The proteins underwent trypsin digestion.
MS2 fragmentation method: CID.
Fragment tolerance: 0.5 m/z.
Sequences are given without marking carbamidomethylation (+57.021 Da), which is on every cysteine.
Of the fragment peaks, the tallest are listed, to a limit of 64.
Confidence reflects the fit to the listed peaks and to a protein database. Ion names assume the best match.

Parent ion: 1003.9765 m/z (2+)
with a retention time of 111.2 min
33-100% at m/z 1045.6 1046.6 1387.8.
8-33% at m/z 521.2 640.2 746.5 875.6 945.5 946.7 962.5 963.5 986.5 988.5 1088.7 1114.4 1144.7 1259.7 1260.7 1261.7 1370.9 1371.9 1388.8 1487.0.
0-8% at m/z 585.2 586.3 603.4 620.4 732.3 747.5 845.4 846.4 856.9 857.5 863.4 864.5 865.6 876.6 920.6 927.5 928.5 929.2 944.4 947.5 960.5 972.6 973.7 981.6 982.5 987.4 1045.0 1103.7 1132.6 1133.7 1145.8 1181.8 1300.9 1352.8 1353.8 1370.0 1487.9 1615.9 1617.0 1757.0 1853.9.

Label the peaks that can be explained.
mz,ion
746.5,y6
875.6,y7 +E
988.5,y8 +L
1045.6,y9 +G
1144.7,y10 +V
1259.7,y11 +D
1387.8,y12 +Q
1487.0,y13 +V
1615.9,y14 +E
865.6,y15++ +N
521.2,b4
620.4,b5 +V
863.4,b7 +QD
962.5,b8 +V
1132.6,b10 +GL
857.5,y7-H2O
603.4,b5-NH3
845.4,b7-H2O
944.4,b8-H2O
945.5,b8-NH3
747.5,y6 isotope
864.5,b7 isotope
876.6,y7 isotope
963.5,b8 isotope
1046.6,y9 isotope
1145.8,y10 isotope
1260.7,y11 isotope
1388.8,y12 isotope
1487.9,y13 isotope
1617.0,y14 isotope

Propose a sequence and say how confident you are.
NYNEVQDVGLESEDFLK[Label:13C(6)15N(2)] (confident)

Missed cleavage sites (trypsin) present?
None were missed.

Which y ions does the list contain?
y6, y7, y8, y9, y10, y11, y12, y13, y14 and y15.

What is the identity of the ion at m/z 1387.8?
At m/z 1387.8: y12, corresponding to the last 12 residues (QDVGLESEDFLK), charge 1+.